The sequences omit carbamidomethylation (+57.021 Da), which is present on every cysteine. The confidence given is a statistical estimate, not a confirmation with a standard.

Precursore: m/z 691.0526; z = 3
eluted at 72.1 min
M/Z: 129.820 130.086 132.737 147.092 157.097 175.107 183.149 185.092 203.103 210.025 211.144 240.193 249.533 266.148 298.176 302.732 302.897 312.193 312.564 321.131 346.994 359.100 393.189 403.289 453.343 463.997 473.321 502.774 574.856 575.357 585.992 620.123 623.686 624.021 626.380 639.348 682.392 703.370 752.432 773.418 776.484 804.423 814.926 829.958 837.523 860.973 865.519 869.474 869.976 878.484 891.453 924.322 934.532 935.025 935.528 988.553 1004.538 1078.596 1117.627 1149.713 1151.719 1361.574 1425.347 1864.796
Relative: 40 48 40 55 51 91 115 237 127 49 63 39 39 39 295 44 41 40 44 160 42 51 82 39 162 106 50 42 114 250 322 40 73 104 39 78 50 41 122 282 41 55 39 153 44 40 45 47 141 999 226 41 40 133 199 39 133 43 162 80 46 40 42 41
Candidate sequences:
* TTLPITNNVLISTDDGRLK [99%]
Modifications: none; Theoretical neutral mass: 2070.1321 Da; Taxon: Dehalococcoides mccartyi; Precursor neutral mass: 2070.136 Da
Peak labels:
- 878.484: y16^2
- 585.992: y16^3
- 298.176: b3-H2O
- 773.418: y14^2
- 185.092: b2-H2O
- 891.453: y8
- 935.528: y17^2 iso1
- 1117.627: y10
- 829.958: y15^2
- 869.976: y16-NH3^2
- 1004.538: y9
- 935.025: y17^2
- 203.103: b2
- 183.149: internal LP-CO
- 624.021: y17^3 iso1
- 175.107: a2
- 639.348: internal PITNNV
- 623.686: y17^3
- 211.144: internal LP
- 804.423: y7
- 473.321: y4
- 130.086: y1-NH3
- 869.474: y16-H2O^2
- 502.774: y9^2
- 703.370: y6
- 312.193: internal TLP

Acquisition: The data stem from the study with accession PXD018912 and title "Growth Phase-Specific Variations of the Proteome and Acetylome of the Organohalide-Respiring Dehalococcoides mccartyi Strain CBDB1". The sample material stems from Dehalococcoides mccartyi CBDB1. Experimental condition: strain: CBDB1; material: cells; medium: carbonate-buffered synthetic medium with acetate, hydrogen and 1,2,3-trichlorobenzene. enzyme=trypsin.